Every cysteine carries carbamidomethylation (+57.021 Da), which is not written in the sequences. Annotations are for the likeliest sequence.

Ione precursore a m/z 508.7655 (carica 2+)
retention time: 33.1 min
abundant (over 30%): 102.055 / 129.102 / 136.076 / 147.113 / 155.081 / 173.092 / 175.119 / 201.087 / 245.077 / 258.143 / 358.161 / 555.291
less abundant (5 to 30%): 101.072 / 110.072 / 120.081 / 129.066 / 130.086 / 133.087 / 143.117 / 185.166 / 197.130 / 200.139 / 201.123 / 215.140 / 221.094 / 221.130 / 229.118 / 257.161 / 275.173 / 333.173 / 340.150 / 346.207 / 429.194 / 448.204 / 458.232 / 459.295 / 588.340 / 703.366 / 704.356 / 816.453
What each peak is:
101.07: Imm-Q
102.06: Imm-E
129.10: y1-H2O
130.09: y1-NH3
147.11: y1
173.09: a2
201.09: b2
257.16: y2-H2O
258.14: y2-NH3
275.17: y2
340.15: int. ELD-H2O
346.21: y3
358.16: int. ELD
429.19: b4
459.30: y4
588.34: y5
703.37: y6
816.45: y7
Sequences that fit: {"AELDELAQK": "almost certain, 99%"}
Modifications: none
Formula: C43H73N11O17
Theoretical neutral mass: 1015.5186 Da
Bond coverage: 7 of 8
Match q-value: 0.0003
Observed mass: 1015.516 Da

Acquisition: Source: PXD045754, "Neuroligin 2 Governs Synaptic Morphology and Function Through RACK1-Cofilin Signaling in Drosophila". Source organism: Drosophila melanogaster. Pull-down of protein complexes from Drosophila adult head lysates with GFP-Trap agarose or GST antibody plus Protein A/G agarose; trypsin digestion; LC-MS/MS on Q Exactive; searched against UniProt Drosophila proteins. Sample details: extract: affinity pull-down. Digestion protease: trypsin. Mass spectrometer Q Exactive, fragmentation HCD.